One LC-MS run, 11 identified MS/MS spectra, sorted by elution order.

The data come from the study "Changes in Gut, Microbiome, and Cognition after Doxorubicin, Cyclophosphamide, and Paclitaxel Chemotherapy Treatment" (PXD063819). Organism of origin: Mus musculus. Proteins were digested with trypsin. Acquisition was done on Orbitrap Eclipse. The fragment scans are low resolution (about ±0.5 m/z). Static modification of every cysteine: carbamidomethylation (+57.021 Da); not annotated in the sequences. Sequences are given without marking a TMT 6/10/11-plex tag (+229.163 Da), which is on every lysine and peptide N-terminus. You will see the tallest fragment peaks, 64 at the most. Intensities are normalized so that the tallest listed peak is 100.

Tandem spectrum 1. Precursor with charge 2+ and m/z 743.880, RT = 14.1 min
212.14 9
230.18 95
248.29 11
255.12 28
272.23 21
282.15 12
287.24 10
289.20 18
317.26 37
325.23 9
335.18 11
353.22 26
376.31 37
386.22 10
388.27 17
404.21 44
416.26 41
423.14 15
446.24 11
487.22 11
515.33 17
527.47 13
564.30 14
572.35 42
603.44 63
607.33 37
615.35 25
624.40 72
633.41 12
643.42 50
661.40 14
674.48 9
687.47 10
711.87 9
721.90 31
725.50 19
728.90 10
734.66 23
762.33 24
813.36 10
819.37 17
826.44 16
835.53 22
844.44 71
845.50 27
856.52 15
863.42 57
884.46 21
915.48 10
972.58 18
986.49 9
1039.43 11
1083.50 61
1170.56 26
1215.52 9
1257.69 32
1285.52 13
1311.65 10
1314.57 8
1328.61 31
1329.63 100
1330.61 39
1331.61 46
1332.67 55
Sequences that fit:
- SSPCTTPPSAPR (confidence 0.99)
Share of listed intensity explained: 34%; Cleavages seen: 7 of 11
Assignments:
y(6): 624.40
y(10): 1083.50
b(6): 863.42
b(2): 404.21
y(6)-NH3: 607.33
a(2): 376.31
b(1): 317.26
y(2)-NH3: 255.12
y(11): 1170.56
b(5): 762.33
y(2): 272.23
y(7): 725.50
a(1): 289.20
y(8): 826.44
b(4): 661.40
a(4): 633.41
b(8)-H2O: 1039.43
b(2)-H2O: 386.22
b(10): 1215.52
y(9): 986.49
y(3)-H2O: 325.23

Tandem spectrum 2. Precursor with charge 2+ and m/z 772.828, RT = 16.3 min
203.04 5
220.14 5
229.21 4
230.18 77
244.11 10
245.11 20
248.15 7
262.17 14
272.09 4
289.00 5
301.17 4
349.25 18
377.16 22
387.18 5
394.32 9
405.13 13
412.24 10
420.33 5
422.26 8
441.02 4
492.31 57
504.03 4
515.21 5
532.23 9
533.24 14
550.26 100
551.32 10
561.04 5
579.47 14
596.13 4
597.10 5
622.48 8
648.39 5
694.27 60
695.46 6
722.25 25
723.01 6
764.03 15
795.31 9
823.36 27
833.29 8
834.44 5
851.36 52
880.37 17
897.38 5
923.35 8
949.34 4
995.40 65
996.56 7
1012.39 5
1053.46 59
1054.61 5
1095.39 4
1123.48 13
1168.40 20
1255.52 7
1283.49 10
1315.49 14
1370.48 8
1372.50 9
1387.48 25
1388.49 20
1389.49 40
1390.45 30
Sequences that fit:
- FDSDEGDQCSR (confidence 0.99)
Share of listed intensity explained: 66%; Cleavages seen: 10 of 10
Assignments:
y(4): 550.26
b(7): 995.40
b(4): 694.27
y(9): 1053.46
b(2): 492.31
y(7): 851.36
b(5): 823.36
y(6): 722.25
b(1): 377.16
y(10): 1168.40
y(2)-NH3: 245.11
a(1): 349.25
b(6): 880.37
p-H2O^2+: 764.03
y(4)-NH3: 533.24
b(3): 579.47
y(2): 262.17
y(3)-NH3: 405.13
b(8): 1123.48
y(2)-H2O: 244.11
b(9): 1283.49
y(4)-H2O: 532.23
y(3): 422.26
b(10): 1370.48
y(7)-H2O: 833.29
b(7) 13C: 996.56
a(9): 1255.52
b(4) 13C: 695.46
y(9) 13C: 1054.61
a(8): 1095.39
y(8)-NH3: 949.34

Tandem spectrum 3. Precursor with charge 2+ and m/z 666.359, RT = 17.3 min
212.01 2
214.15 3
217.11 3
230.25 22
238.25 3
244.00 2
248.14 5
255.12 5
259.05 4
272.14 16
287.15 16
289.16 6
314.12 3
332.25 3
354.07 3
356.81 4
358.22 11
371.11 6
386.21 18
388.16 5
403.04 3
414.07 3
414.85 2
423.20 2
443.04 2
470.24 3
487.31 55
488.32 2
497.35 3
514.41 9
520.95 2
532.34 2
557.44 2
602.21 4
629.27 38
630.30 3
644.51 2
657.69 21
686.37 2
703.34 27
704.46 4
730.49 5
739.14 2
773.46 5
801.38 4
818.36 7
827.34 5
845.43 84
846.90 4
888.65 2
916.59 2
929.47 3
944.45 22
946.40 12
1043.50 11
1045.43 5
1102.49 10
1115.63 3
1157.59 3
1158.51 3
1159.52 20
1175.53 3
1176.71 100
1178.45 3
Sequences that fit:
- GVQDTDVVNR (confidence 0.99)
Share of listed intensity explained: 60%; Cleavages seen: 9 of 9
Assignments:
b(6): 845.43
y(4): 487.31
b(4): 629.27
y(6): 703.34
b(7): 944.45
b(2): 386.21
y(2)-NH3: 272.14
b(1): 287.15
y(8): 946.40
a(2): 358.22
b(8): 1043.50
b(3) or y(9)-H2O^2+: 514.41
y(7): 818.36
y(2): 289.16
y(3)-NH3: 371.11
y(3): 388.16
b(6)-H2O: 827.34
y(9): 1045.43
b(5): 730.49
y(7)-NH3: 801.38
y(5): 602.21
y(6) 13C: 704.46
y(4)-NH3: 470.24
b(3)-NH3: 497.35
b(9): 1157.59
y(8)-NH3: 929.47
b(4) 13C: 630.30
b(9) 13C: 1158.51
y(4) 13C: 488.32
y(6)-NH3: 686.37

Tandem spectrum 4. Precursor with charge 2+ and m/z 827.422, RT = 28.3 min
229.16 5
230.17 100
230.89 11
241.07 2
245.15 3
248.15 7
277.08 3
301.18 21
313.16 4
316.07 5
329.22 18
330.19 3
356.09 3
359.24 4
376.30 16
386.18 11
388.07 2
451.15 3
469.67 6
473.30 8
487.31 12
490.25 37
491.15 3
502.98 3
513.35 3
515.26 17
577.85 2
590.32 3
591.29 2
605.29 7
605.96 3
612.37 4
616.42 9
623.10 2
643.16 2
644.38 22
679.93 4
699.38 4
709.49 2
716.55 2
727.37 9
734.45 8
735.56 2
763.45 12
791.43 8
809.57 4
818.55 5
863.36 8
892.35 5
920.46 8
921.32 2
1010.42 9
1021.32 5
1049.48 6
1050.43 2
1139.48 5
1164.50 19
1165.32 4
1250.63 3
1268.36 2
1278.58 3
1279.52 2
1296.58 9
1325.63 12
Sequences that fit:
- VGEEFEEDNK (confidence 0.99)
Share of listed intensity explained: 57%; Cleavages seen: 9 of 9
Assignments:
y(2): 490.25
b(4): 644.38
a(1): 301.18
b(8): 1164.50
b(1): 329.22
b(3): 515.26
y(1): 376.30
a(3): 487.31
a(5): 763.45
y(9): 1325.63
b(2): 386.18
a(4): 616.42
y(6): 1010.42
b(6): 920.46
y(5): 863.36
y(2)-NH3: 473.30
b(5): 791.43
y(4): 734.45
y(3): 605.29
b(7): 1049.48
p-H2O^2+: 818.55
y(7): 1139.48
b(8) 13C: 1165.32
y(1)-NH3: 359.24
y(2) 13C: 491.15
b(9): 1278.58
b(9) 13C: 1279.52
b(7) 13C: 1050.43
b(6) 13C: 921.32
y(4) 13C: 735.56

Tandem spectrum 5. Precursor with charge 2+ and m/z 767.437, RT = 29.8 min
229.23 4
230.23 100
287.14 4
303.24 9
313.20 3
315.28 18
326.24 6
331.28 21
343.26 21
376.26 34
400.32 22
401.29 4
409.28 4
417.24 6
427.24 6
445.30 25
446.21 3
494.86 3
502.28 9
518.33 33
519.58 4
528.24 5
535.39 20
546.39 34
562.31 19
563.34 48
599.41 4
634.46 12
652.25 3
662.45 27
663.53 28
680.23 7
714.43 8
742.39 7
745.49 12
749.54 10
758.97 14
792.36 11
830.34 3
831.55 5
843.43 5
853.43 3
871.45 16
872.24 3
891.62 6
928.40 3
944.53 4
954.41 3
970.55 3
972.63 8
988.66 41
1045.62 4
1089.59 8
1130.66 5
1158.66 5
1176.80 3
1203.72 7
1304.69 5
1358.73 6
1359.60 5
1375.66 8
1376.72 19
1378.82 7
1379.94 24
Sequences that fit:
- TNTPVETWK (confidence 0.99)
Share of listed intensity explained: 45%; Cleavages seen: 8 of 8
Assignments:
y(6): 988.66
y(1): 376.26
b(3): 546.39
a(3): 518.33
y(3): 663.53
b(2): 445.30
b(1): 331.28
y(2): 562.31
b(6): 871.45
y(4): 792.36
a(1): 303.24
b(7): 972.63
y(7): 1089.59
a(5): 714.43
b(5): 742.39
y(8): 1203.72
a(2): 417.24
y(5): 891.62
b(2)-H2O: 427.24
a(6): 843.43
b(8): 1158.66
a(8): 1130.66
b(3)-H2O: 528.24
a(7): 944.53
b(2) 13C: 446.21
b(6)-H2O: 853.43
y(6)^2+: 494.86
b(7)-H2O: 954.41
y(6)-H2O: 970.55

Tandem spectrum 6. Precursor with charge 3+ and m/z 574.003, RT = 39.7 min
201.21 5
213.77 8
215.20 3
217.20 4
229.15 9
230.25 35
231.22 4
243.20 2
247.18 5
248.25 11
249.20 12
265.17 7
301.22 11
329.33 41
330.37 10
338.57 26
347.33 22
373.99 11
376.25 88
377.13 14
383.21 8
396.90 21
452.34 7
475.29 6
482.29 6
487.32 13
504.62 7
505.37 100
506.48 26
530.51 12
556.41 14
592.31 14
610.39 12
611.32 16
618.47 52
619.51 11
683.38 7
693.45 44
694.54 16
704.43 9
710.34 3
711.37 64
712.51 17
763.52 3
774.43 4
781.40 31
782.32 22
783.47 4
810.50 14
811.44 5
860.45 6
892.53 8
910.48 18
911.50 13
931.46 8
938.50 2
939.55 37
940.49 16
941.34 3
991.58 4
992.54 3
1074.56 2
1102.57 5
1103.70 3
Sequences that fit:
- VPPSTVEYLEK (confidence 0.99)
Share of listed intensity explained: 71%; Cleavages seen: 8 of 10
Assignments:
y(2): 505.37
y(1): 376.25
b(5): 711.37
y(3): 618.47
b(5)-H2O: 693.45
b(1): 329.33
b(7): 939.55
y(4): 781.40
y(2) 13C: 506.48
b(5)-H2O^2+: 347.33
b(6)-H2O^2+: 396.90
y(5): 910.48
b(5) 13C: 712.51
b(7) 13C: 940.49
b(5)-H2O 13C: 694.54
b(6): 810.50
y(1) 13C: 377.13
b(4)-H2O: 592.31
y(2)-H2O: 487.32
y(5) 13C: 911.50
b(4): 610.39
a(1): 301.22
y(3) 13C: 619.51
y(5)-H2O: 892.53
b(8): 1102.57
b(6) 13C: 811.44
y(6)-H2O: 991.58
b(8) 13C: 1103.70
y(4)-H2O: 763.52

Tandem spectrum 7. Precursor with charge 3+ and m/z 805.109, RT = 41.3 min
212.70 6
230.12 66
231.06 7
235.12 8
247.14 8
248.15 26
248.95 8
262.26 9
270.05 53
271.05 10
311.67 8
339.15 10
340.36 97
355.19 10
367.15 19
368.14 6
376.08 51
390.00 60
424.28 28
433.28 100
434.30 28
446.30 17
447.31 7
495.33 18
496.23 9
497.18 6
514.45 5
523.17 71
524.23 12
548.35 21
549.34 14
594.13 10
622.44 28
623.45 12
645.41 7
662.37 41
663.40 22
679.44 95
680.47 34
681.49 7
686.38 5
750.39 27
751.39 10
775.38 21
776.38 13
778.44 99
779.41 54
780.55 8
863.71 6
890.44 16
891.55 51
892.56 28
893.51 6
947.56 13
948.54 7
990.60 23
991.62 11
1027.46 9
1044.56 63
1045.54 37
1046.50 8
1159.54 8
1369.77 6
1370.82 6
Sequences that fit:
- HGVVGVLVYTDPGDINDGK (confidence 0.99)
Share of listed intensity explained: 79%; Cleavages seen: 17 of 18
Assignments:
y(2): 433.28
b(6): 778.44
b(5)^2+: 340.36
b(5): 679.44
b(3) or y(8)^2+: 523.17
y(8): 1044.56
b(6)^2+: 390.00
b(6) 13C: 779.41
b(7): 891.55
y(1): 376.08
y(4): 662.37
y(8) 13C: 1045.54
b(5) 13C: 680.47
y(2) 13C: 434.30
b(4): 622.44
b(2): 424.28
b(7) 13C: 892.56
b(8): 990.60
y(4) 13C: 663.40
y(3): 548.35
y(5): 775.38
b(1): 367.15
a(3): 495.33
b(7)^2+: 446.30
y(6): 890.44
y(7): 947.56
y(5) 13C: 776.38
b(4) 13C: 623.45
b(8) 13C: 991.62
a(1): 339.15
y(8)-NH3: 1027.46
b(3)^2+: 262.26
b(4)^2+: 311.67
y(9): 1159.54
y(7) 13C: 948.54
y(4)-NH3: 645.41
b(2)^2+: 212.70
b(1) 13C: 368.14
b(11): 1369.77
b(11) 13C: 1370.82

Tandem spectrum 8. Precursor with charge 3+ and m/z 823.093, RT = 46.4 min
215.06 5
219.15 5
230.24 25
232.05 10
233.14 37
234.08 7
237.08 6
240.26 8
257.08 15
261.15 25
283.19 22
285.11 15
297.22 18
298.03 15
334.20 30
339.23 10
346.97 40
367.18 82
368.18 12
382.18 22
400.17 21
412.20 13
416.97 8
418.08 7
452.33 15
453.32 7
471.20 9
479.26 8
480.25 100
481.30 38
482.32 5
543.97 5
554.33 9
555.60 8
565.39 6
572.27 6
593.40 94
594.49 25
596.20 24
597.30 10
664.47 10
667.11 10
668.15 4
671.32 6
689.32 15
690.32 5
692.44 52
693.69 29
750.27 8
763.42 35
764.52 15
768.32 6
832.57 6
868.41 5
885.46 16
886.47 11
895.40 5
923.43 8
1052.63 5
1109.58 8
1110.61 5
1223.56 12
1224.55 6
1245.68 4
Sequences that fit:
- HIIVACEGNPYVPVHFDATV (confidence 0.99)
Share of listed intensity explained: 60%; Cleavages seen: 12 of 19
Assignments:
b(2): 480.25
b(3): 593.40
b(1): 367.18
b(4): 692.44
b(4)^2+: 346.97
b(2) 13C: 481.30
b(5): 763.42
b(3) 13C: 594.49
b(5)^2+: 382.18
b(3)^2+: 297.22
y(8): 885.46
b(5) 13C: 764.52
y(6): 689.32
a(2): 452.33
b(9): 1223.56
b(1) 13C: 368.18
y(8) 13C: 886.47
a(4): 664.47
a(1): 339.23
b(8)^2+: 555.60
b(6): 923.43
b(8): 1109.58
b(9) 13C: 1224.55
y(2): 219.15
b(7): 1052.63
y(6) 13C: 690.32
b(8) 13C: 1110.61

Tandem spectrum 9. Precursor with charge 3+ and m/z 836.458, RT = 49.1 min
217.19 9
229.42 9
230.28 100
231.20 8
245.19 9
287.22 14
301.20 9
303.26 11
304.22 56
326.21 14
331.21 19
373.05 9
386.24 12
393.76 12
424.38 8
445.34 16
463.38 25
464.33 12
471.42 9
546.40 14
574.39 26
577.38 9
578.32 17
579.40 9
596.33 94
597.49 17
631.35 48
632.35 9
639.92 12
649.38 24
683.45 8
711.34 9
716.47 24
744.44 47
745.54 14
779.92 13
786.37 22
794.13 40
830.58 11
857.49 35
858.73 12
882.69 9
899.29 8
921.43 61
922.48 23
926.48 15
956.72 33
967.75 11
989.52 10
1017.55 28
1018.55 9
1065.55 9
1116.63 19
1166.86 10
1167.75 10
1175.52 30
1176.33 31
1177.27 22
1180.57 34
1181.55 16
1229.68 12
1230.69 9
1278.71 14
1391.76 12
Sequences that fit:
- TNEGILCVIKPLDYEER (confidence 0.99)
Share of listed intensity explained: 60%; Cleavages seen: 14 of 16
Assignments:
y(4): 596.33
y(7): 921.43
y(2): 304.22
b(4): 631.35
b(5): 744.44
b(10)^2+: 794.13
b(6): 857.49
b(13)^2+: 956.72
b(7): 1017.55
b(3): 574.39
a(5): 716.47
y(7) 13C: 922.48
b(8): 1116.63
b(1): 331.21
y(4) 13C: 597.49
y(4)-H2O: 578.32
b(2): 445.34
a(3): 546.40
y(8): 1278.71
b(5) 13C: 745.54
b(9): 1229.68
y(8)^2+: 639.92
y(9): 1391.76
a(1): 303.26
p-H2O^3+: 830.58
y(14)^2+: 967.75
a(7): 989.52
y(12)^2+: 882.69
b(7) 13C: 1018.55
y(5): 711.34
b(4) 13C: 632.35
y(3)^2+: 217.19
b(9) 13C: 1230.69
b(12)^2+: 899.29

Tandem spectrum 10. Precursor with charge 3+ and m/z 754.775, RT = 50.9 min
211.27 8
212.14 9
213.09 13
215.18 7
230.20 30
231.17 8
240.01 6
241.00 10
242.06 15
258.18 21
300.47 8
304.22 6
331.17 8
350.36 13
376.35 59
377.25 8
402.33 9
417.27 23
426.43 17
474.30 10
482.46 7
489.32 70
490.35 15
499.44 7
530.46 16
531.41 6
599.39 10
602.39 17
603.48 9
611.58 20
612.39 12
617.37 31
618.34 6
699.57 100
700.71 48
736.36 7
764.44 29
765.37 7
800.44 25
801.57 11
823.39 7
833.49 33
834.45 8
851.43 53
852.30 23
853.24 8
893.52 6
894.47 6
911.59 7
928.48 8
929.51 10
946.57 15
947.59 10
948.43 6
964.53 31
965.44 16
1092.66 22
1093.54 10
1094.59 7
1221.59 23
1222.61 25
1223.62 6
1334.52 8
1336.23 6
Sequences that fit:
- TAQSFSLQEIQTPIIK (confidence 0.99)
Share of listed intensity explained: 72%; Cleavages seen: 15 of 15
Assignments:
y(4): 699.57
y(2): 489.32
y(1): 376.35
b(6): 851.43
y(4) 13C: 700.71
b(6)-H2O: 833.49
b(4): 617.37
b(7): 964.53
b(5): 764.44
y(5): 800.44
b(6) 13C: 852.30
b(9): 1221.59
b(8): 1092.66
b(9)^2+: 611.58
y(3): 602.39
b(6)^2+: 426.43
b(3): 530.46
b(7) 13C: 965.44
y(2) 13C: 490.35
b(7)-H2O: 946.57
y(4)^2+: 350.36
y(5) 13C: 801.57
b(4)-H2O: 599.39
b(7)-H2O 13C: 947.59
b(8) 13C: 1093.54
y(3) 13C: 603.48
b(2): 402.33
y(1) 13C: 377.25
y(6): 928.48
b(1): 331.17
y(6)-NH3: 911.59
a(5): 736.36
b(5) 13C: 765.37
b(4) 13C: 618.34
b(3) 13C: 531.41

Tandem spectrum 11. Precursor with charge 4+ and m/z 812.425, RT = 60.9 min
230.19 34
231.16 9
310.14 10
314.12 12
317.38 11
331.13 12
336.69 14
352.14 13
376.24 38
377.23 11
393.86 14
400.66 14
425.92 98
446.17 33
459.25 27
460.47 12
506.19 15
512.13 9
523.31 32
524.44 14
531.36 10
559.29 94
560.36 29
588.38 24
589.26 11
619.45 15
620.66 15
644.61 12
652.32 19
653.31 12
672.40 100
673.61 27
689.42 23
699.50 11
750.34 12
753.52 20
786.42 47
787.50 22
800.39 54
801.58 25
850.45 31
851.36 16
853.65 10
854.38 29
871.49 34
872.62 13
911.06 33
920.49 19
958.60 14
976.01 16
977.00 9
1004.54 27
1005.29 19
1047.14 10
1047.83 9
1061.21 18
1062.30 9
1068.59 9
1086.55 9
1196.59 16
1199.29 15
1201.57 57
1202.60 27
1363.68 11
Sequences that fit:
- SELIQASQDPAVTHLMGLFEPTEM(ox)K (confidence 0.99)
Share of listed intensity explained: 60%; Cleavages seen: 16 of 24
Assignments:
b(4): 672.40
y(5)^2+: 425.92
b(3): 559.29
b(9): 1201.57
b(5): 800.39
y(1): 376.24
b(6): 871.49
b(2): 446.17
y(2): 523.31
y(5): 850.45
b(3) 13C: 560.36
b(14)^2+ or b(6)-NH3: 854.38
b(17)^2+: 1004.54
b(9) 13C: 1202.60
b(5) 13C: 801.58
y(4): 753.52
y(3): 652.32
b(18)^2+: 1061.21
y(5) 13C: 851.36
b(16)^2+: 976.01
b(20)^2+: 1199.29
b(7): 958.60
y(2) 13C: 524.44
b(6) 13C: 872.62
y(1) 13C: 377.23
a(3): 531.36
b(8)-H2O: 1068.59
b(8): 1086.55